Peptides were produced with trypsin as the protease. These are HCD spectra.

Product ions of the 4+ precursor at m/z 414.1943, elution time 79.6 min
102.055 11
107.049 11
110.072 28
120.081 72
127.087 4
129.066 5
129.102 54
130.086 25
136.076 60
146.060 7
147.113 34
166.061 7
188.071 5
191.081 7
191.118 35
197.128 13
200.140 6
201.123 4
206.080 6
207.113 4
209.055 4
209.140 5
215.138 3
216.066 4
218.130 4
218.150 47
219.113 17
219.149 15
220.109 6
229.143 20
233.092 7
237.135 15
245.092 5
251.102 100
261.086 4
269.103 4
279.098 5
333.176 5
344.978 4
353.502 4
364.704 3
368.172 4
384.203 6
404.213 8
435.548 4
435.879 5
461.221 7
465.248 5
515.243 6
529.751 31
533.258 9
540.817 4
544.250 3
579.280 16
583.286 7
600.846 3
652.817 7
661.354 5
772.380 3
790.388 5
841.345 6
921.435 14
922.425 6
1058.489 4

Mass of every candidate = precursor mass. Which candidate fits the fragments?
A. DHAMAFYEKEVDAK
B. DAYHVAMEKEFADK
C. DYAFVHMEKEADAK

It's C: DYAFVHMEKEADAK. Tally of matched b and y ions: 3 for A, 4 for B and 16 for C.

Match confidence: firm
Fragment matches:
immonium E 102.055
immonium H 110.072
immonium F 120.081
y1-H2O 129.102
y1-NH3 130.086
immonium Y 136.076
y1 147.113
int. AF-CO 191.118
y2-H2O 200.140
y2-NH3 201.123
int. VH-CO 209.140
y2 218.150
int. AF 219.113
int. VH 237.135
a2 251.102
b2-H2O 261.086
b2 279.098
y3 333.176
y9(3+) 353.502
int. VHM 368.172
int. FVH 384.203
y4 404.213
y11(3+) 435.548
y11(3+) M+1 435.879
y8(2+) 461.221
y5-H2O 515.243
y9(2+) 529.751
y5 533.258
y10(2+) 579.280
y11(2+) 652.817
y6 661.354
y7-H2O 772.380
y7 790.388
y8 921.435
y9 1058.489